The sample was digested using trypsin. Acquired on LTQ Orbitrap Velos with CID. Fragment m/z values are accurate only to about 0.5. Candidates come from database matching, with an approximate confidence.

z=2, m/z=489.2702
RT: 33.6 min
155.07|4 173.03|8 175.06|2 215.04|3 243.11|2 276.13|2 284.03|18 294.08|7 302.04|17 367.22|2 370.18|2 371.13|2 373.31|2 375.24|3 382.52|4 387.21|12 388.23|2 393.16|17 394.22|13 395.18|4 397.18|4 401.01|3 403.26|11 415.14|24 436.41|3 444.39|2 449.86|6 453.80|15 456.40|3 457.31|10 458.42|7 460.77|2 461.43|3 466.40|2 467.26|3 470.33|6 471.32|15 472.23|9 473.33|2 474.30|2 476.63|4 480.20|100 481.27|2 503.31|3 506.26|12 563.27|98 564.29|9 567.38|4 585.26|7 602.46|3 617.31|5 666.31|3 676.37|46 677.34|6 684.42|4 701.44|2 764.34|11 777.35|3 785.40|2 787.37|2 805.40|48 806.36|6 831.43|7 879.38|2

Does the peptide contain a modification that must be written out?
Yes; oxidation on M8.

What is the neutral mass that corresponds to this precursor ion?
Subtract 1.00728 from the m/z and multiply the result by 2: 976.526 Da.

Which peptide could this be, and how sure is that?
ATEIGIVM(ox)K
Estimated probability: 0.99
Also possible: -

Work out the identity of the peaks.
155.07,b2-H2O
173.03,b2
276.13,y2-H2O
284.03,b3-H2O
294.08,y2
302.04,b3
375.24,y3-H2O
387.21,a4
393.16,y3
397.18,b4-H2O
403.26,y7++
415.14,b4
453.80,y8++
472.23,b5
473.33,b5 isotope
480.20,prec-H2O++
506.26,y4
563.27,y5
564.29,y5 isotope
585.26,b6
666.31,b7-H2O
676.37,y6
677.34,y6 isotope
684.42,b7
787.37,y7-H2O
805.40,y7
806.36,y7 isotope
831.43,b8

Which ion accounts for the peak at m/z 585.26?
The signal at m/z 585.26 is annotated b6: the first 6 residues (ATEIGI), charge 1+.

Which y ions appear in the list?
y2, y3, y4, y5, y6, y7 and y8.

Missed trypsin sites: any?
No missed cleavages.

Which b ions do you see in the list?
b2, b3, b4, b5, b6, b7 and b8.